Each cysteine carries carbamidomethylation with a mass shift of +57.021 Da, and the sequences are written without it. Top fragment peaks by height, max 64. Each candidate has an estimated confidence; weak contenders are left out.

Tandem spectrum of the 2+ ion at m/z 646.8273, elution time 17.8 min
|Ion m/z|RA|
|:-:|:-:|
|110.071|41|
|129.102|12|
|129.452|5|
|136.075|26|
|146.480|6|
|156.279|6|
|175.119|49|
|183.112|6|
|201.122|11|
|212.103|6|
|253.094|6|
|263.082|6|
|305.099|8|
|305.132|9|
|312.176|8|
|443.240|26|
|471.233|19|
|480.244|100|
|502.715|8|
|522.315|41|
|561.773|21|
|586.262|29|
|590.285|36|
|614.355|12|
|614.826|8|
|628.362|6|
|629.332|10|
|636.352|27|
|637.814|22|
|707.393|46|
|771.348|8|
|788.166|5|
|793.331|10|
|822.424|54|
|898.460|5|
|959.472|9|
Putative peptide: LGYHDANPIHR
Conf.: almost certain
PTMs: none | Chemical formula: C57H85N19O16 | Calculated monoisotopic mass: 1291.6422 Da | Error: -1.6 ppm | Backbone bonds with an ion: 9 of 10 | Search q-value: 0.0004 | Neutral mass: 1291.640 Da | Stretches of unproven order: P8-I9
Fragment assignments: 480.244 -> y8(2+); 822.424 -> y7; 175.119 -> y1; 707.393 -> y6; 522.315 -> y4; 110.071 -> imm(H); 590.285 -> y10(2+); 586.262 -> b5; 636.352 -> y5; 136.075 -> imm(Y); 443.240 -> a4; 637.814 -> prec-H2O(2+); 561.773 -> y9(2+); 471.233 -> b4; 959.472 -> y8; 771.348 -> b7; 312.176 -> y2; 212.103 -> int(NP); 253.094 -> int(HD)

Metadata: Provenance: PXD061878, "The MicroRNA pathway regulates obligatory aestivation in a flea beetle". The sample derives from Psylliodes chrysocephalus. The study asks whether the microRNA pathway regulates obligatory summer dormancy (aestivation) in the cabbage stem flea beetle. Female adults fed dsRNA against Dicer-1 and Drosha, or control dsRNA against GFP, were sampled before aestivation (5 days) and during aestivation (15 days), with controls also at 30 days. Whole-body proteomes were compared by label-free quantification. Conditions of this sample: material: whole body, adult females (pool of 4). Cleaved with trypsin. Acquisition: HCD on Q Exactive.